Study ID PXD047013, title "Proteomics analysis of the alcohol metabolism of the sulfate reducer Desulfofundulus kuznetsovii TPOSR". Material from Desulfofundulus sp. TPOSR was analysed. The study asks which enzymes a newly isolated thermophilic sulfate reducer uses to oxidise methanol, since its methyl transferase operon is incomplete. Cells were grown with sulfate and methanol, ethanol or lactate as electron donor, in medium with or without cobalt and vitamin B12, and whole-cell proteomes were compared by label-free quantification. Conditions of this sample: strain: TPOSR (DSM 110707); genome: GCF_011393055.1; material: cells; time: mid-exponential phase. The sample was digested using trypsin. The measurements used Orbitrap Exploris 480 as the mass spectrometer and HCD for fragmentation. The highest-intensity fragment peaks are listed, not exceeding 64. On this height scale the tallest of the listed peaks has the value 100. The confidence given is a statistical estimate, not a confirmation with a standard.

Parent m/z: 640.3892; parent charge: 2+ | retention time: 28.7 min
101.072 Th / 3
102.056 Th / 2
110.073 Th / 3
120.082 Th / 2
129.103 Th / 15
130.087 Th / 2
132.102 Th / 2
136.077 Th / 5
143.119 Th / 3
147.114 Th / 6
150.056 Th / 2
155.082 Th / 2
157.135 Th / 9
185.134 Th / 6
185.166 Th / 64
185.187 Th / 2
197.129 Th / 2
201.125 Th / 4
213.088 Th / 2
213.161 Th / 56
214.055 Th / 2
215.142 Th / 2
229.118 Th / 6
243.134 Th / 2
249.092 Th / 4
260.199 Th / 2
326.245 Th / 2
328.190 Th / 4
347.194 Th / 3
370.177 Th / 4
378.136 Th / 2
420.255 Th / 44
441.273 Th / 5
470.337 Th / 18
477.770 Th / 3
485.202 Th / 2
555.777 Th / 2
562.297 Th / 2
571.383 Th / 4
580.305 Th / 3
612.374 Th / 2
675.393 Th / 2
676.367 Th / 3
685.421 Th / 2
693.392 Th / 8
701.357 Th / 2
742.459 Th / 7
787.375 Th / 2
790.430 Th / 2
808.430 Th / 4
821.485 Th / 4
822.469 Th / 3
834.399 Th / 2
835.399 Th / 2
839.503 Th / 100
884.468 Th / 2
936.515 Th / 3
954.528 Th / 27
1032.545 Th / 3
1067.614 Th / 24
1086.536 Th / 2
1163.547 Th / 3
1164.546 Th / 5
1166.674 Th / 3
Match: IVIDPGNTPLIK
Certainty: 99%
Modified residues: none; Molecular formula: C59H102N14O17; Calculated monoisotopic mass: 1278.7547 Da; Precursor mass error: +7.1 ppm; Matched intensity: 78%; Bond coverage: 8 of 11; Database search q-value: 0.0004; Protein match: DNA-directed RNA polymerase subunit beta' (rpoC, A0A1M6LZ86); Peptide ends: one end was not made by the enzyme; Residues whose order the peaks leave open: P5-N7, P9-L10
Matched peaks: 839.503 y(8), 185.166 a(2), 213.161 b(2), 420.255 y(8)^2+, 954.528 y(9), 1067.614 y(10), 470.337 y(4), 129.103 y(1)-H2O, 229.118 int ID, 147.114 y(1), 441.273 b(4), 201.125 int ID-CO, 821.485 y(8)-H2O, 328.190 int VID, 571.383 y(5), 370.177 int PGNT, 822.469 y(8)-NH3, 477.770 y(9)^2+, 936.515 y(9)-H2O, 1166.674 y(11), 130.087 y(1)-NH3, 326.245 b(3), 213.088 int DP, 260.199 y(2), 155.082 int PG